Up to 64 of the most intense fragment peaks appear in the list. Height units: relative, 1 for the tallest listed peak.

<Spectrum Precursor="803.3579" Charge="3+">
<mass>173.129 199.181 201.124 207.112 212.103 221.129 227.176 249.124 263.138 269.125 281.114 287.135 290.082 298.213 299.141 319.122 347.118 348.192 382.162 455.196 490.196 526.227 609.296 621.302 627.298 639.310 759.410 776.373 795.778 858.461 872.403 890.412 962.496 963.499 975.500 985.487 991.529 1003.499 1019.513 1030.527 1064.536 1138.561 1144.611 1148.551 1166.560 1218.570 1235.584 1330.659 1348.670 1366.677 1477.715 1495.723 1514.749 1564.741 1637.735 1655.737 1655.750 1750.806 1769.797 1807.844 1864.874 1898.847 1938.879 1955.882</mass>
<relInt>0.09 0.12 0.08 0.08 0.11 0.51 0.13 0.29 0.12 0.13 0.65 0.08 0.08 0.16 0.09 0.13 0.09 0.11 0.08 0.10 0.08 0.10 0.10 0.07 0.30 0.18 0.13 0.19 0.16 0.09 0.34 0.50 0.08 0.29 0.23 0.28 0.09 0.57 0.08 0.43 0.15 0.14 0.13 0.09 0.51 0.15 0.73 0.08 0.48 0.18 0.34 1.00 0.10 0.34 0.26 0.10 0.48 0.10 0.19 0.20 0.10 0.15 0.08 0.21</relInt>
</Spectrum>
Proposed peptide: ETSHALHNLYSLEC(+57.02)WGGATFD
Probability: 99%
Chemical formula: C106H150N28O35S | Theoretical neutral mass: 2407.0539 Da | Mass error: -0.8 ppm | Bonds covered: 14 of 20 | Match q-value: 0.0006 | Taxon: Sordaria macrospora | Precursor neutral mass: 2407.052 Da | Residues whose order the peaks leave open: E1-A5, W15-G16, F20-D21
Ions assigned: 1495.723 (b13); 1235.584 (b11-H2O); 281.114 (y2); 1003.499 (b9); 1166.560 (b10); 221.129 (internal TF-CO); 890.412 (b8); 1348.670 (b12-H2O); 1655.750 (b14); 1477.715 (b13-H2O); 872.403 (b8-H2O); 627.298 (b11++); 249.124 (internal TF); 985.487 (b9-H2O); 1637.735 (b14-H2O); 975.500 (a9); 1955.882 (b17); 776.373 (b7); 639.310 (b6); 1366.677 (b12); 1898.847 (b16); 1138.561 (a10); 319.122 (internal C(+57.02)W-CO); 526.227 (b5); 1148.551 (b10-H2O); 347.118 (internal C(+57.02)W); 173.129 (internal SL-CO); 382.162 (y3); 287.135 (internal GGAT); 201.124 (internal SL); 290.082 (internal EC(+57.02)); 490.196 (internal SLEC(+57.02)); 621.302 (b6-H2O)

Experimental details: The sample originates from Sordaria macrospora. Sample conditions: material: mycelium; medium: Sordaria Westergaard's medium with 50 nM biotin and 40 mg/L arginine; time: 4 days growth; treatment: biotin boost 10 µM, 30 min; extract: biotin affinity purification (Strep-Tactin). Digestion protease: trypsin. Mass spectrometer: Q Exactive HF. Charge deconvolution was applied to those fragments whose charge was readable.